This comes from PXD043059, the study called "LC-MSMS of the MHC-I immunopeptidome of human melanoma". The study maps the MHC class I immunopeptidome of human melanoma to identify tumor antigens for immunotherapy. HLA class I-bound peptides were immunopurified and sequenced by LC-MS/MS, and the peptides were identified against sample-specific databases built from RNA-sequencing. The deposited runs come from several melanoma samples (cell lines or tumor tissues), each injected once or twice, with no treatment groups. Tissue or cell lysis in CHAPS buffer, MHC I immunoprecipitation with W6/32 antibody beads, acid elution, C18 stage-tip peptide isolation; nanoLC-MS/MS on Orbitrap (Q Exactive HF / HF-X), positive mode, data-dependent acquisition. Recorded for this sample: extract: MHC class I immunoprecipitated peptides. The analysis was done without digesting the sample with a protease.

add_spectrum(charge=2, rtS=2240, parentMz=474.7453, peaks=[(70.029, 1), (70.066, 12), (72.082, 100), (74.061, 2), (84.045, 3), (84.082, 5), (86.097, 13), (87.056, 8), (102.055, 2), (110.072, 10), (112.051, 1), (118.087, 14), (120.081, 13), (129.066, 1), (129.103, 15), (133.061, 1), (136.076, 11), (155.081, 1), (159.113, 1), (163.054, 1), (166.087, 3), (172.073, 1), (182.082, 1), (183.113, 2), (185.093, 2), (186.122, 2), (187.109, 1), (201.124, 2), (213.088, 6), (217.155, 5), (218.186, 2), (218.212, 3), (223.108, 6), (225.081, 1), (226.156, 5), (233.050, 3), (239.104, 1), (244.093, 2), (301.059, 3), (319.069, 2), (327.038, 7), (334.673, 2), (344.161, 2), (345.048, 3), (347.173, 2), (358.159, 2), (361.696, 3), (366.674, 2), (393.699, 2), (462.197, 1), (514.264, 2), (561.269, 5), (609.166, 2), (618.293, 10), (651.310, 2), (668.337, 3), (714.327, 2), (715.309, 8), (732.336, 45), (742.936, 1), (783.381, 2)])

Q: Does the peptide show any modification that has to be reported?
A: Yes, list oxidation on M1.

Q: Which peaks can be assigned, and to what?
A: y1 +V (118.087) | y2 +V (217.155) | b3 +M(+15.99)AK (347.173) | b4 +D (462.197) | b5 +V (561.269) | b6 +G (618.293) | b7 +N (732.336) | b7^2 (366.674) | b2-64 (155.081) | b7-64 (668.337) | b7-18 (714.327) | b7-17 (715.309) | b7-17^2 (358.159) | int. GN (172.073) | imm. V (72.082) | imm. K-17 (84.082) | imm. N (87.056)

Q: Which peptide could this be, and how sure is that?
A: M(+15.99)AKDVGNVV 0.99

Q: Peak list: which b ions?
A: b3, b4, b5, b6 and b7.

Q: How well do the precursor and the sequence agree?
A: The calculated m/z is 474.7446, so the error is +1.5 ppm.